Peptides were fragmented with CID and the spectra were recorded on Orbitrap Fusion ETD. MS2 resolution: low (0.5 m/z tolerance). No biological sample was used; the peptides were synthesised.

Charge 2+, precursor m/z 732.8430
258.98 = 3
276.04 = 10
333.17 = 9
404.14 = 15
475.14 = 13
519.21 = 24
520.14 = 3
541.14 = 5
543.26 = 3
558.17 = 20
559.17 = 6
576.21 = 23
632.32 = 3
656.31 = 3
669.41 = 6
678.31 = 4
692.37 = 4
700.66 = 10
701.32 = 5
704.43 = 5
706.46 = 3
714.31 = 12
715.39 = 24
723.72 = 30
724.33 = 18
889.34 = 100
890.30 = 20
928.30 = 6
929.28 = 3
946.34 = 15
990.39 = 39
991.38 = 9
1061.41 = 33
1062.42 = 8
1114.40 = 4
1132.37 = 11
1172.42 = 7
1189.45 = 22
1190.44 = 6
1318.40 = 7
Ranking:
1) M(ox)QQATPC(cam)IWWK | 99%
Mods: oxidation on M1 and carbamidomethylation on C7; Monoisotopic mass: 1463.6690 Da; Cleavages seen: 8 of 10; Precursor neutral mass: 1463.671 Da; Order not shown by the fragments: M1-Q2, P6-C7
Peak annotations:
258.98 = 3 (b2-NH3+)
276.04 = 10 (b2+)
333.17 = 9 (y2+)
404.14 = 15 (b3+)
475.14 = 13 (b4+)
519.21 = 24 (y3+)
520.14 = 3 (y3+ iso1)
541.14 = 5 (?)
543.26 = 3 (?)
558.17 = 20 (b5-H2O+)
559.17 = 6 (?)
576.21 = 23 (b5+)
632.32 = 3 (y4+)
656.31 = 3 (b6-NH3+)
669.41 = 6 (?)
678.31 = 4 (?)
692.37 = 4 (?)
700.66 = 10 (?)
701.32 = 5 (?)
704.43 = 5 (?)
706.46 = 3 (?)
714.31 = 12 (?)
715.39 = 24 (?)
723.72 = 30 (parent-H2O++)
724.33 = 18 (?)
889.34 = 100 (y6+)
890.30 = 20 (y6+ iso1)
928.30 = 6 (b8-H2O+)
929.28 = 3 (?)
946.34 = 15 (b8+)
990.39 = 39 (y7+)
991.38 = 9 (y7+ iso1)
1061.41 = 33 (y8+)
1062.42 = 8 (y8+ iso1)
1114.40 = 4 (b9-H2O+)
1132.37 = 11 (b9+)
1172.42 = 7 (y9-NH3+)
1189.45 = 22 (y9+)
1190.44 = 6 (y9+ iso1)
1318.40 = 7 (b10+)